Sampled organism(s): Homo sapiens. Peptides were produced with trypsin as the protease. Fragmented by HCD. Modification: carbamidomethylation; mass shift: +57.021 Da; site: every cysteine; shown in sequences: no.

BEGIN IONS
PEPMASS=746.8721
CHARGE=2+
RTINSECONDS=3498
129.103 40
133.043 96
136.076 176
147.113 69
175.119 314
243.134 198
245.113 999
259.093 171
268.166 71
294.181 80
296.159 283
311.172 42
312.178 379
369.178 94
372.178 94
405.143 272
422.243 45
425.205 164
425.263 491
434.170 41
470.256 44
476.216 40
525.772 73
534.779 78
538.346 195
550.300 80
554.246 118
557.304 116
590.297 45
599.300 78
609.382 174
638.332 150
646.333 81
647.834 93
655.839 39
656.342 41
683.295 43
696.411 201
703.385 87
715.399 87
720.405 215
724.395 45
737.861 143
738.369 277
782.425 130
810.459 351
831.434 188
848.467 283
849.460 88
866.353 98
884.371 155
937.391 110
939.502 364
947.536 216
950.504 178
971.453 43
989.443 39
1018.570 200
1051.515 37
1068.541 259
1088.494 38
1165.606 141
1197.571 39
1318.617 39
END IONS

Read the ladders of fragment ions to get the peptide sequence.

The precursor at m/z 746.8721 with charge 2+ has a neutral mass of 1491.730 Da.

y ladder, read from the C-terminal end, beginning with water plus a proton (19.018):
y1 175.119: +156.101 = R
y2 312.178: +137.059 = H
y3 425.263: +113.085 = L/I
y4 538.346: +113.083 = L/I
y5 609.382: +71.036 = A
y6 696.411: +87.029 = S
y7 810.459: +114.048 = N
y8 939.502: +129.043 = E
y9 1068.541: +129.039 = E
y10 1197.571: +129.030 = E
Delta mass, final y ion to intact peptide (MH+): 295.17 = an unread stretch

b fragments, read from the N-terminus, starting with one proton (1.007):
b(n) 296.159: +295.152 = an unread stretch
b(n) 425.205: +129.046 = E
b(n) 554.246: +129.041 = E
b(n) 683.295: +129.049 = E
b(n) 884.371: +201.076 = a gap, perhaps N + S
b(n) 1318.617: +434.246 = an unread stretch
From the last b ion to the whole peptide (MH+, less water): 156.11 = R

Partial sequence: [295.152]EEENSALLHR. Each L may be isoleucine.

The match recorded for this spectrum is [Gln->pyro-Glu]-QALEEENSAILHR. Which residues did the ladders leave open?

[Gln->pyro-Glu]-QAL weighs 295.153, for the gap of 295.152.
Its calculated mass is 1491.732 Da, and the precursor gives 1491.730.

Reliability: 0.99
Labelled peaks:
* 175.119 = y1
* 243.134 = internal LE
* 259.093 = internal EE
* 268.166 = a3
* 296.159 = b3
* 312.178 = y2
* 372.178 = internal LEE
* 425.205 = b4
* 425.263 = y3
* 470.256 = y8^2
* 525.772 = y9-H2O^2
* 534.779 = y9^2
* 538.346 = y4
* 554.246 = b5
* 590.297 = y10-H2O^2
* 599.300 = y10^2
* 609.382 = y5
* 655.839 = y11^2
* 656.342 = y11^2 M+1
* 683.295 = b6
* 696.411 = y6
* 737.861 = p-H2O^2
* 738.369 = p-NH3^2
* 810.459 = y7
* 866.353 = b8-H2O
* 884.371 = b8
* 937.391 = b9-H2O
* 939.502 = y8
* 1051.515 = y9-NH3
* 1068.541 = y9
* 1197.571 = y10
* 1318.617 = b12